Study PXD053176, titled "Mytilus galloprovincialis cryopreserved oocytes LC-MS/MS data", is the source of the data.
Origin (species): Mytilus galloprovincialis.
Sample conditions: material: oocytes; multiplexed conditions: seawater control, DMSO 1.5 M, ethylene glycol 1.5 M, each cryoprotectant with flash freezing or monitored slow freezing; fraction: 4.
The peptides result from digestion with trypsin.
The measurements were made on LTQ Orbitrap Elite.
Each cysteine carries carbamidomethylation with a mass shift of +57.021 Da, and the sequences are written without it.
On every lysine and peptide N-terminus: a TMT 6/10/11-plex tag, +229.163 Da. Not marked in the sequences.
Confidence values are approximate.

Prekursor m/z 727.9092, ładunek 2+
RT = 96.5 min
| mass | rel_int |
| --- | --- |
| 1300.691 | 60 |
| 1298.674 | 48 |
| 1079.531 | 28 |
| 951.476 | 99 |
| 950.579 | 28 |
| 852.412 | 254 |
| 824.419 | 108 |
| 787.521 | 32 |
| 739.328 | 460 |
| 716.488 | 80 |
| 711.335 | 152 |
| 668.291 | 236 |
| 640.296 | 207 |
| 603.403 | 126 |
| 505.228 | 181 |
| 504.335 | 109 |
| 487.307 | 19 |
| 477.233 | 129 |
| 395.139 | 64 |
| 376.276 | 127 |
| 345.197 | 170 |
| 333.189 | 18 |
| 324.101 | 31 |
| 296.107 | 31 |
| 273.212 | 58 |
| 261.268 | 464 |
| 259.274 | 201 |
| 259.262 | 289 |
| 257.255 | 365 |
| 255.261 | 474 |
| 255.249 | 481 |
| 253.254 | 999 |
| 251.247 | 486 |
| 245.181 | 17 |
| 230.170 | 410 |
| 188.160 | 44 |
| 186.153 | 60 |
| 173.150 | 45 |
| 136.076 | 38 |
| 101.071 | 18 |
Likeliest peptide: DCYAIVQK - firm, 99%
PTMs: only the fixed ones
Elemental formula: C59[13C]8H109N13[15N]2O18S
Precursor error: +2.3 ppm
Share of listed intensity explained: 42%
Cleavages seen: 7 of 7
Protein match: Importin N-terminal domain-containing protein (MGAL_10B008018, A0A8B6EVV6)
Residues: 658-665
Species: Mytilus galloprovincialis
Annotation:
ion	m/z
Q immonium	101.07
Y immonium	136.08
cleaved tag	230.17
b(1)	345.20
y(1)	376.28
internal-CYA	395.14
a(2)	477.23
y(2)-NH3	487.31
y(2)	504.34
b(2)	505.23
y(3)	603.40
a(3)	640.30
b(3)	668.29
a(4)	711.34
y(4)	716.49
b(4)	739.33
y(5)	787.52
a(5)	824.42
b(5)	852.41
y(6)	950.58
b(6)	951.48
b(7)	1079.53